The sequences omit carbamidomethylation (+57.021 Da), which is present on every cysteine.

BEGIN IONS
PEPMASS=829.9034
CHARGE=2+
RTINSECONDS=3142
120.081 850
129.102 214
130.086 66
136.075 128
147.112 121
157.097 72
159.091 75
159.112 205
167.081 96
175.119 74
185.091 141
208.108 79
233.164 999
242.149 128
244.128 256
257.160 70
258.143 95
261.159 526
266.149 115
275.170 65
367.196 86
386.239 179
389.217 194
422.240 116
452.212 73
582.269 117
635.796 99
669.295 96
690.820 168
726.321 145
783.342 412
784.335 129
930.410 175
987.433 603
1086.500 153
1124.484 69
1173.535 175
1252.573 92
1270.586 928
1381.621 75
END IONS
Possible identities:
#1 FLQPSVGFGGSCFQK	0.99
Mods: only the fixed ones; Monoisotopic mass: 1657.7923 Da; Precursor error: -0.0 ppm; Matched intensity: 86%; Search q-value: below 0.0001; From protein: UDP-glucose 6-dehydrogenase (PTTT1_LOCUS43523, A0A8J9SGH1); Residues: 235-249; Precursor neutral mass: 1657.792 Da; Order not shown by the fragments: F1-L2
Peak identities: immonium F = 120.08; y1-H2O = 129.10; y1-NH3 = 130.09; y1 = 147.11; int VG = 157.10; int PS-H2O = 167.08; int PS = 185.09; a2 = 233.16; int LQ = 242.15; int SVG = 244.13; y2-H2O = 257.16; y2-NH3 = 258.14; b2 = 261.16; y2 = 275.17; b3 = 389.22; y3 = 422.24; y4 = 582.27; y12++ = 635.80; y5 = 669.30; y13-H2O++ = 690.82; y6 = 726.32; y7 = 783.34; y8 = 930.41; y9 = 987.43; y10 = 1086.50; y11 = 1173.54; y12-H2O = 1252.57; y12 = 1270.59; y13-NH3 = 1381.62

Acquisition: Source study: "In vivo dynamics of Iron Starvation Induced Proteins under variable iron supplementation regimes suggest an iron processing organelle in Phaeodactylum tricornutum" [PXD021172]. The sample material stems from Phaeodactylum tricornutum. Recorded for this sample: material: cells. The protease here was trypsin. Acquisition was done on Q Exactive Plus.